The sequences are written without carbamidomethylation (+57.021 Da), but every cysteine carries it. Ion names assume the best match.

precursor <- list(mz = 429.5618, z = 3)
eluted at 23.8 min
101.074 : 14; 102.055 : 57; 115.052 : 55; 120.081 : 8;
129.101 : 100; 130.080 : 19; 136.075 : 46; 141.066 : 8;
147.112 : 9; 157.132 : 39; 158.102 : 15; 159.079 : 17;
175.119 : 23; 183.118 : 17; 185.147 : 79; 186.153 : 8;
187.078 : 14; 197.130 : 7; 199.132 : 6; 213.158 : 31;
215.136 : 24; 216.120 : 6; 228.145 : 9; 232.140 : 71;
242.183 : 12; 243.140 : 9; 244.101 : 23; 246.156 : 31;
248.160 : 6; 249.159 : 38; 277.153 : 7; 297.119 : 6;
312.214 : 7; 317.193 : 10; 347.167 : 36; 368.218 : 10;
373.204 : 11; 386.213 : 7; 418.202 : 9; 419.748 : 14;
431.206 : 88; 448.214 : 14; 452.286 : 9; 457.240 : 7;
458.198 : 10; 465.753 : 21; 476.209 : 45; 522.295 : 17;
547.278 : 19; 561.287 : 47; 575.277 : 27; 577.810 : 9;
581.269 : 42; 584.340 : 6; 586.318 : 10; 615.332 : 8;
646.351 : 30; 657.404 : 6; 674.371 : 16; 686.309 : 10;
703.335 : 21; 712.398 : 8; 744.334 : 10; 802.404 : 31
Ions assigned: y1 +R (175.12) | y2 +G (232.14) | y3 +D (347.17) | y4 +E (476.21) | y5 +V (575.28) | y6 +Q (703.34) | y7 +V (802.40) | y8 2+ +K (465.75) | y9 2+ +I (522.30) | y11 2+ +GE (615.33) | b5 2+ (243.14) | b6 +V (584.34) | b7 +Q (712.40) | y4-H2O (458.20) | y6-NH3 (686.31) | y8-NH3 2+ (457.24) | y10-H2O 2+ (577.81) | E immonium (102.06)
Candidate: GGEIKVQVEDGR [0.99]
Modifications: none
Calculated monoisotopic mass: 1285.6626 Da
Error: +0.7 ppm
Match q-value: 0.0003
Protein: (wild Malaysian banana) hypothetical protein (GSMUA_324010.1, A0A804KYL6)
Residues: 69-80

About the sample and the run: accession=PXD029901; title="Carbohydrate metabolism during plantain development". Taxon: Musa AAB Group. The sample: material: fruit pulp; extract: phenol extraction, ammonium acetate precipitation, tryptic digest. The peptides result from digestion with trypsin. Recorded on Q Exactive.